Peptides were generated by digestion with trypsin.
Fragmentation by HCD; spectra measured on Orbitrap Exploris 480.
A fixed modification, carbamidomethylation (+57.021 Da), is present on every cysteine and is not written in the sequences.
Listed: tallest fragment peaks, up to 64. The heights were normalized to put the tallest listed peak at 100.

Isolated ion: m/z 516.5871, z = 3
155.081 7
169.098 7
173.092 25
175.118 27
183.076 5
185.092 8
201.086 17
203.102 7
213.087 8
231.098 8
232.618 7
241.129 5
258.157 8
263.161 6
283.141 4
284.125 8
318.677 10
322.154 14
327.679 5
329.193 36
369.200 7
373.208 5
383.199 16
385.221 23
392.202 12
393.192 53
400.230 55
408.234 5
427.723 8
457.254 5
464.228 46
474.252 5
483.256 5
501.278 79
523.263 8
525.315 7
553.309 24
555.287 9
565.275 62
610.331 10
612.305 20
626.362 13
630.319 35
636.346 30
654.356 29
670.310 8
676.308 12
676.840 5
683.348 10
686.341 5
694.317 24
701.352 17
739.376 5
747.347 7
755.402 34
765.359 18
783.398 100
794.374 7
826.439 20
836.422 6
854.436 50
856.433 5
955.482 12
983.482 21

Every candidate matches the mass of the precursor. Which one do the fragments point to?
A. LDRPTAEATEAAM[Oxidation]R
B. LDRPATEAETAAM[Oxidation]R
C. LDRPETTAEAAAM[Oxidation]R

LDRPATEAETAAM[Oxidation]R, option B. Count of matched b and y ions: 15 for A, 18 for B and 6 for C.

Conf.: 0.99
Fragment annotation: {"175.118": "y1", "322.154": "y2", "393.192": "y3", "464.228": "y4", "232.618": "y4++", "565.275": "y5", "283.141": "y5++", "694.317": "y6", "765.359": "y7", "385.221": "b3", "553.309": "b5", "654.356": "b6", "327.679": "b6++", "783.398": "b7", "392.202": "b7++", "854.436": "b8", "427.723": "b8++", "983.482": "b9", "258.157": "y2-CH4SO", "329.193": "y3-CH4SO", "400.230": "y4-CH4SO", "501.278": "y5-CH4SO", "630.319": "y6-CH4SO", "676.308": "y6-H2O", "701.352": "y7-CH4SO", "747.347": "y7-H2O", "636.346": "b6-H2O", "318.677": "b6-H2O++", "383.199": "b7-H2O++", "836.422": "b8-H2O", "525.315": "a5", "626.362": "a6", "755.402": "a7", "826.439": "a8", "955.482": "a9", "155.081": "internal AT-H2O", "169.098": "internal PA", "173.092": "internal AT", "183.076": "internal EA-H2O", "201.086": "internal EA", "203.102": "internal TE-CO", "213.087": "internal TE-H2O", "231.098": "internal TE"}